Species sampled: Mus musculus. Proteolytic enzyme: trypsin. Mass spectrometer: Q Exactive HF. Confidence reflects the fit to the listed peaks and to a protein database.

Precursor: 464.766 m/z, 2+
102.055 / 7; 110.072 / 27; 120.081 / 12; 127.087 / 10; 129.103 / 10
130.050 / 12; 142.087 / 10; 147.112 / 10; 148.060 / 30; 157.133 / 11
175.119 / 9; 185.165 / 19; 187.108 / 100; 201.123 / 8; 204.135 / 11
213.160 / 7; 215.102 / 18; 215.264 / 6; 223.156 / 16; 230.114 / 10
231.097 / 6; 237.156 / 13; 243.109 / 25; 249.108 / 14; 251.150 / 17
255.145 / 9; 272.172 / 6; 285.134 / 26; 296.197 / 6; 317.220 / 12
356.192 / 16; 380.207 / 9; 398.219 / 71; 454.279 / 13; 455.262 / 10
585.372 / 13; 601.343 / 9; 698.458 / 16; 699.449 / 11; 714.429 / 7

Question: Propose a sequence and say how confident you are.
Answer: DVLFHIGK [99%]

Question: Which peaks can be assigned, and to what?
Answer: imm. H (110.072); imm. F (120.081); y1-18 (129.103); y1 (147.112); a2 (187.108); y2 (204.135); b2 (215.102); y3 (317.220); internal LFH (398.219); y4 (454.279); y5 (601.343); y6 (714.429)

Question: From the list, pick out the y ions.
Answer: y1, y2, y3, y4, y5 and y6.

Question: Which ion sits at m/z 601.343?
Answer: Peak at m/z 601.343, assigned y5: the last 5 residues (FHIGK), charge 1+.

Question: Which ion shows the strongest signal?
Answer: m/z 187.108 is a2: the first 2 residues (DV), charge 1+, minus CO.